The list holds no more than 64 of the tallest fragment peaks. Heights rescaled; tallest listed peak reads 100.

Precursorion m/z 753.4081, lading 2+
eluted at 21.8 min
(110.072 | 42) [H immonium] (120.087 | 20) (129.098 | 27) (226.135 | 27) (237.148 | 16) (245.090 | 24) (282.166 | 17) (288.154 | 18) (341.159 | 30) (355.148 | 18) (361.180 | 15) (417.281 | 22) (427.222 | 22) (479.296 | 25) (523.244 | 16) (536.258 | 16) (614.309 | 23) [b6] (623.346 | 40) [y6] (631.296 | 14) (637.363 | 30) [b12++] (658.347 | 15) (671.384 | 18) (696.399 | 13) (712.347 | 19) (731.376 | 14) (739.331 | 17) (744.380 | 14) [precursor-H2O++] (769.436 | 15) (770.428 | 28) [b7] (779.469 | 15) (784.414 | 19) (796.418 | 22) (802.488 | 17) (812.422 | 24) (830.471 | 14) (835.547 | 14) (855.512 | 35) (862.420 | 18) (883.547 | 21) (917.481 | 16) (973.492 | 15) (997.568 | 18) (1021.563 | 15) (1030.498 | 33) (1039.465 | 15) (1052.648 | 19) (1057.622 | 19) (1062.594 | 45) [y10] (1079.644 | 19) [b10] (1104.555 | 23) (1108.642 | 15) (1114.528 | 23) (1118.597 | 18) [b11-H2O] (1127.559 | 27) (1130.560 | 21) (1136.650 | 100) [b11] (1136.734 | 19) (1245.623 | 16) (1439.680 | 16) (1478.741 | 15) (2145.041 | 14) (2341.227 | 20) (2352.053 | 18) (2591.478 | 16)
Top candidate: TDNLGIRIPVGHVD
Conf.: highly likely
Calculated mass: 1504.7998 Da
Precursor error: +1.2 ppm
Intensity explained: 26%
Bonds covered: 7 of 13
Organism: Homo sapiens
Measured neutral mass: 1504.802 Da

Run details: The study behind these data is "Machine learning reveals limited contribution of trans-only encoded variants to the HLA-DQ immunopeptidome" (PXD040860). Species: Homo sapiens. Conditions of this sample: run type: fraction series; strain: IHW09063; material: HLA-homozygous B lymphoblastoid cells; medium: RPMI with 15% fetal bovine serum and sodium pyruvate; extract: HLA-DQ-bound peptides (SPVL3 antibody affinity eluate); fraction: RP-HPLC fraction 21. Digestion: none; peptides measured without protease treatment. Analysis was carried out on TripleTOF 5600.